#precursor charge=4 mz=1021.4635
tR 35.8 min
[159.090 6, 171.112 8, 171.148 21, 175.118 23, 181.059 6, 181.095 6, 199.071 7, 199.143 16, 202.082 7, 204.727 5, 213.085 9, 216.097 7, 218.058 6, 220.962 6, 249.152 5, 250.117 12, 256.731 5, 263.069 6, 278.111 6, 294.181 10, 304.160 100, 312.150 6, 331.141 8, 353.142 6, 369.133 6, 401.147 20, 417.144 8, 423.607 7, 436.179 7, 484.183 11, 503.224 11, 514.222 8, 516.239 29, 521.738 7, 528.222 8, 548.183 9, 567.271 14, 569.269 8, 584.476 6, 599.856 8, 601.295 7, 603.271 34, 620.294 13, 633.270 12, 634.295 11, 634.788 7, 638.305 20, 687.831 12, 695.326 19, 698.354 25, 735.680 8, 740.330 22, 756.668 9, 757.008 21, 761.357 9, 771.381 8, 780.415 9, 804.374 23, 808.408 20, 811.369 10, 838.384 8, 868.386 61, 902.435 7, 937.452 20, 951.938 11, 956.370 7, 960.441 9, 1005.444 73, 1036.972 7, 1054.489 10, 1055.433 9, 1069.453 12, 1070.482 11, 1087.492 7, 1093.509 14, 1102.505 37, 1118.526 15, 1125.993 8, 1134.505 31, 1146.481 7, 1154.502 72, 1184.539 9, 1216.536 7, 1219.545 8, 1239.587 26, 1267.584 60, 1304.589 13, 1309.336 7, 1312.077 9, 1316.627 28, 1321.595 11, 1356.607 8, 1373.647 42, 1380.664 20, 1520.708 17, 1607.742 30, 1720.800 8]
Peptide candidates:
  VVAC[Carbamidomethyl]HAGLEC[Carbamidomethyl]GILGTNYPGM[Oxidation]DMISFGPTIHGAHSPDER	55%
  VVAC[Carbamidomethyl]HAGLEC[Carbamidomethyl]GILGTNYPGMDM[Oxidation]ISFGPTIHGAHSPDER	45%
Measured neutral mass: 4081.825 Da
Identified fragments under the best match:
171.11 int. VA
171.15 a2
175.12 y1
199.14 b2
213.09 int. PD
216.10 int. TN
218.06 int. C[Carbamidomethyl]G
250.12 int. NY-CO
263.07 int. M[Oxidation]D
278.11 int. NY
304.16 y2
331.14 int. VAC[Carbamidomethyl]
369.13 int. AC[Carbamidomethyl]H
417.14 int. PGM[Oxidation]D
436.18 int. GTNY
503.22 y9²⁺
516.24 y4
548.18 int. PGM[Oxidation]DM
567.27 b5
603.27 y5
620.29 b6-H2O
634.30 b12²⁺
638.31 b6
695.33 b7
740.33 y6
756.67 y21³⁺
757.01 y21³⁺+i
780.42 a8
804.37 y15²⁺
808.41 b8
811.37 y7
868.39 y8
937.45 b9
1005.44 y9
1102.51 y21-CH4SO²⁺
1118.53 y10
1125.99 y21-NH3²⁺
1134.51 y21²⁺
1154.50 b11
1239.59 a12
1267.58 b12
1316.63 y12
1356.61 y13-NH3
1373.65 y13
1380.66 b13
1520.71 y14
1607.74 y15

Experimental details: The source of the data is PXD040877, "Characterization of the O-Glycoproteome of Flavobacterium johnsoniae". Material from Flavobacterium johnsoniae UW101 was analysed. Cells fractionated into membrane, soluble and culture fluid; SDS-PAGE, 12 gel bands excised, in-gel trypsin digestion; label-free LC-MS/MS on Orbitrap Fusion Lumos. Conditions of this sample: strain: UW101; material: soluble fraction; extract: SDS-PAGE gel bands, trypsin digest. Enzyme used for proteolysis: trypsin. Instrument for these spectra: Orbitrap Fusion Lumos.